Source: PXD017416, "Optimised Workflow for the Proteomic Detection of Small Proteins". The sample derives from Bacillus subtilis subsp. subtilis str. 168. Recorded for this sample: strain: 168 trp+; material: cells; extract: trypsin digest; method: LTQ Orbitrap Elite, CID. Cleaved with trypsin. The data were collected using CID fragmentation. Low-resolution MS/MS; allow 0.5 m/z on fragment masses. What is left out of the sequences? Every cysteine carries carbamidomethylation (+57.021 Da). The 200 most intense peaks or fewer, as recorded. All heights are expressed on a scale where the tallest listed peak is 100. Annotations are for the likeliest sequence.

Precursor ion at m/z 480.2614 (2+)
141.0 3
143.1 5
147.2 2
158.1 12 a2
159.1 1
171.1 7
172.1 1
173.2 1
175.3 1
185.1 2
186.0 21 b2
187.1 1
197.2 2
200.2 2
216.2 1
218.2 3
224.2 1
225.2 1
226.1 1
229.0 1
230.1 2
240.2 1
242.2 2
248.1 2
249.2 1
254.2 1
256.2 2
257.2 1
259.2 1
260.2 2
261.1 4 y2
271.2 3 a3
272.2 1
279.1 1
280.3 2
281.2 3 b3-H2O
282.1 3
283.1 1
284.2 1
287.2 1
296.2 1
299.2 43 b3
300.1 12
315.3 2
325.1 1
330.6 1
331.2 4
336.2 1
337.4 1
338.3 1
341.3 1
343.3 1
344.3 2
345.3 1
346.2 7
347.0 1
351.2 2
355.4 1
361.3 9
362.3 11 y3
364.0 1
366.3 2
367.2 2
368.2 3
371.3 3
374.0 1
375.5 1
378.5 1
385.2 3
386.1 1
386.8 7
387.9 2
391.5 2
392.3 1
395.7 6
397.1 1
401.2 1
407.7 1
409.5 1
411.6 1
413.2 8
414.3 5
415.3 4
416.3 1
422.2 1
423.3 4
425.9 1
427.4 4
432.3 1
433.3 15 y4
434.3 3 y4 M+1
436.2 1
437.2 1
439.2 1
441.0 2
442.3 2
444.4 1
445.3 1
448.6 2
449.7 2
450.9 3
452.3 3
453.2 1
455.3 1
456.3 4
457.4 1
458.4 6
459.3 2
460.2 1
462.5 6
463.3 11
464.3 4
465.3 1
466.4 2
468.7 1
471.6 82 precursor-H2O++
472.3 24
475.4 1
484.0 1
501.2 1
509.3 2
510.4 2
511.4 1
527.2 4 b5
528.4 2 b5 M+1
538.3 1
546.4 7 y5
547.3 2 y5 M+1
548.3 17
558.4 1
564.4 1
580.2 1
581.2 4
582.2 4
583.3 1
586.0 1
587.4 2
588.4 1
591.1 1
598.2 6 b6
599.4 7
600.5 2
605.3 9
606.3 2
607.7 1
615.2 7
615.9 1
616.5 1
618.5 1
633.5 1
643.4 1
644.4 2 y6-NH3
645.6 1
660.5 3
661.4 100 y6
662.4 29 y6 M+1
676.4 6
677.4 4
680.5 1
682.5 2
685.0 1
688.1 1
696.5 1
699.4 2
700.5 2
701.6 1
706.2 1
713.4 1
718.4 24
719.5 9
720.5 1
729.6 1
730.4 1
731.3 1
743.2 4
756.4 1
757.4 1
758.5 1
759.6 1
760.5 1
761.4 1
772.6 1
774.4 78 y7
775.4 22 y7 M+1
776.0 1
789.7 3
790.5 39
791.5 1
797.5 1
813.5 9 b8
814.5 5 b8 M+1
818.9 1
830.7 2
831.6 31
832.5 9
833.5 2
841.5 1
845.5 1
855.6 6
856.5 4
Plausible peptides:
#1 NAIDLATNK 99%
PTMs: none | Formula: C40H70N12O15 | Calculated monoisotopic mass: 958.5084 Da | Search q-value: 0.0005 | Species: Bacillus subtilis | Observed mass: 958.508 Da | Peptide ends: one end was not made by the enzyme | Stretches of unproven order: N1-A2